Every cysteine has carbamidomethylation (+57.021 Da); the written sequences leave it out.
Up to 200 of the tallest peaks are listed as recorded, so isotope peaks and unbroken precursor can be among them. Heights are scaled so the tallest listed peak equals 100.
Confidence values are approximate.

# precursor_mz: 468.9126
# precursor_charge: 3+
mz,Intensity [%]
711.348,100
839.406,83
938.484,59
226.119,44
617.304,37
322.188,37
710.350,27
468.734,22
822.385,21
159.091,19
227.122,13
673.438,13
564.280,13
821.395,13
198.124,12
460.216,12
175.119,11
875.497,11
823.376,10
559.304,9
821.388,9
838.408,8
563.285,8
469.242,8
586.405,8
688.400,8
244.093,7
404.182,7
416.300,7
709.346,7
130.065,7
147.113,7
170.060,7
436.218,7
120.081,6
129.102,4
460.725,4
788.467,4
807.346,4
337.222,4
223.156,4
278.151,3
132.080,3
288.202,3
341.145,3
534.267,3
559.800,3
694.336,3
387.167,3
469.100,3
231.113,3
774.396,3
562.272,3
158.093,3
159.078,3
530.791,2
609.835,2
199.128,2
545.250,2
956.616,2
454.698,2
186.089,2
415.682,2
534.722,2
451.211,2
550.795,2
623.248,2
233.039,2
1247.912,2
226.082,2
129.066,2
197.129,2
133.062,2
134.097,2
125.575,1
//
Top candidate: WTGGQSDSGILRK (prob. 0.90)
PTMs: none | Mass error: +0.2 ppm | Backbone bonds with an ion: 8 of 12 | Observed mass: 1403.716 Da | Residues whose order the peaks leave open: W1-T2, G4-Q5, G9-I10, L11-R12
Peak assignments:
  129.102 y1-18
  147.113 y1
  159.091 imm W
  337.222 y6^2
  416.300 y3
  530.791 y10^2
  550.795 y11-17^2
  559.304 y11^2
  586.405 y5
  673.438 y6
  788.467 y7
  875.497 y8

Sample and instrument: The study covers Spodoptera frugiperda and Trichoplusia ni. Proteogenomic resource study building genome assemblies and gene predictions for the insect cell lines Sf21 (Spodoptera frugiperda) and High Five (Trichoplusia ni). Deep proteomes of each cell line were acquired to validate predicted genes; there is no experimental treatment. The enzyme used for digestion was trypsin. Fragment peaks have been charge-reduced to 1+ wherever their charge could be determined.